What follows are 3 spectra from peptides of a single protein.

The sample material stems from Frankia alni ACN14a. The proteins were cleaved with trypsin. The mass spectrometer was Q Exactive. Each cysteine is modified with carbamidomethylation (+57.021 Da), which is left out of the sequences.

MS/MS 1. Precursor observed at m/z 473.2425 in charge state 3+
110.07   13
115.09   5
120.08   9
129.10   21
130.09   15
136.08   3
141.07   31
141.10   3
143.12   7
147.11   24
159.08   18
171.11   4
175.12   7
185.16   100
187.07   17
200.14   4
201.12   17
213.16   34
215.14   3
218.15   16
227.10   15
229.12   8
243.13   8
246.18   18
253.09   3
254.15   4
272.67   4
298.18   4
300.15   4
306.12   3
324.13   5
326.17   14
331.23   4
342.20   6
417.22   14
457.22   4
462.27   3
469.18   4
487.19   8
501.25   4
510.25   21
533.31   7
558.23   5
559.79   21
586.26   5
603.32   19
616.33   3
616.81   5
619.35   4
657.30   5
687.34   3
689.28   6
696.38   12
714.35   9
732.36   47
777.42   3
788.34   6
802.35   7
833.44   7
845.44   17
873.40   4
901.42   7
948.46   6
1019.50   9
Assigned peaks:
ion	m/z
imm(H)	110.07
y1-H2O	129.10
y1-NH3	130.09
imm(Y)	136.08
y1	147.11
a2	159.08
b2	187.07
y2-H2O	200.14
y2-NH3	201.12
y2	218.15
b3	300.15
internal-ADH	324.13
y3	331.23
y7++	417.22
y4	462.27
internal-ADHY	487.19
y9-H2O++	501.25
y9++	510.25
y5	533.31
y10++	559.79
y11++	616.33
y6	696.38
y7	833.44
y8	948.46
y9	1019.50
Potential peptides:
#1 ADIVADHYAMLAK (99%)

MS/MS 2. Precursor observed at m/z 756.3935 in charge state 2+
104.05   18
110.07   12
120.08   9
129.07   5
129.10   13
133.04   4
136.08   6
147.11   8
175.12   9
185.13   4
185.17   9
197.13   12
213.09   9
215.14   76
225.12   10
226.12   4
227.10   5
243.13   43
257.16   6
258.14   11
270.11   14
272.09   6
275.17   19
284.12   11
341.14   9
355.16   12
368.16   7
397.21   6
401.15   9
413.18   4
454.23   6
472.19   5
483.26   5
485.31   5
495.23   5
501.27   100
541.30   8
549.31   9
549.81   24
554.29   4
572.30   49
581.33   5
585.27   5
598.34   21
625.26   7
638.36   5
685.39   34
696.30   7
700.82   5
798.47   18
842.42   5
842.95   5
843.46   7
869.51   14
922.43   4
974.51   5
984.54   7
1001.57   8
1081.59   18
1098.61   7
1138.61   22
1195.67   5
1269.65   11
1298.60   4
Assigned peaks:
ion	m/z
imm(M)	104.05
y1-H2O	129.10
y1	147.11
internal-AL	185.13
internal-PD	213.09
a2	215.14
b2-H2O	225.12
internal-PE	227.10
b2	243.13
y2-H2O	257.16
y2-NH3	258.14
internal-GPD	270.11
y2	275.17
internal-PDA	284.12
internal-GPDA	341.14
internal-PEQ	355.16
internal-PDAL	397.21
internal-MGPD	401.15
b4-H2O	413.18
y4-H2O	483.26
y4	501.27
y10++	541.30
y5-H2O	554.29
y5	572.30
internal-PDALLA	581.33
b6-H2O	625.26
y6	685.39
b7-H2O	696.30
y7	798.47
y8	869.51
y9	984.54
y10	1081.59
y11	1138.61
y12	1269.65
Potential peptides:
#1 EIMGPDALLAPEQK (99%)

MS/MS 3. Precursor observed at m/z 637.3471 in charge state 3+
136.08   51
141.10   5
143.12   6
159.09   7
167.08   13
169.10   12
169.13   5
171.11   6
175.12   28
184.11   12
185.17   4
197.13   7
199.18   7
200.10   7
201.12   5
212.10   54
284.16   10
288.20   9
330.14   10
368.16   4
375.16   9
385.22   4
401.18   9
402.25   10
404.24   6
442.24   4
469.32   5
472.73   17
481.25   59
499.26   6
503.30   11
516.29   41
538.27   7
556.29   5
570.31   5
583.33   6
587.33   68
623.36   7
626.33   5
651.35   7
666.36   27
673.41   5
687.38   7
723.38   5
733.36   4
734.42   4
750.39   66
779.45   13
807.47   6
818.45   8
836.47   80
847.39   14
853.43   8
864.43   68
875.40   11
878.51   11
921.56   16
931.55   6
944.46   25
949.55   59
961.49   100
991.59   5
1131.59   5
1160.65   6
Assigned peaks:
ion	m/z
imm(Y)	136.08
b3-H2O++	141.10
internal-GI-CO	143.12
b2-NH3	169.10
internal-GI	171.11
y1	175.12
internal-PN-CO	184.11
internal-PN	212.10
y2	288.20
internal-GFY	368.16
y3-NH3	385.22
y3	402.25
y8-NH3++	472.73
y8++	481.25
y4-NH3	499.26
b5	503.30
y4	516.29
y5	587.33
b6	666.36
y6-NH3	733.36
y6	750.39
b7	779.45
b8-H2O	818.45
b8	836.47
y7	864.43
a9	921.56
b9-H2O	931.55
y8-NH3	944.46
b9	949.55
y8	961.49
y10	1131.59
b11	1160.65
Potential peptides:
#1 KGIGFYLGLPNYANNLR (99%)

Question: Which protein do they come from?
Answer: Luciferase-like domain-containing protein (FRAAL6623, Q0RBE0).

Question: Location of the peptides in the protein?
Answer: ADIVADHYAMLAK (75-87), EIMGPDALLAPEQK (172-185), KGIGFYLGLPNYANNLR (201-217).

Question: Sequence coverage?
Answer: Out of 292 residues, 44; that is 15%.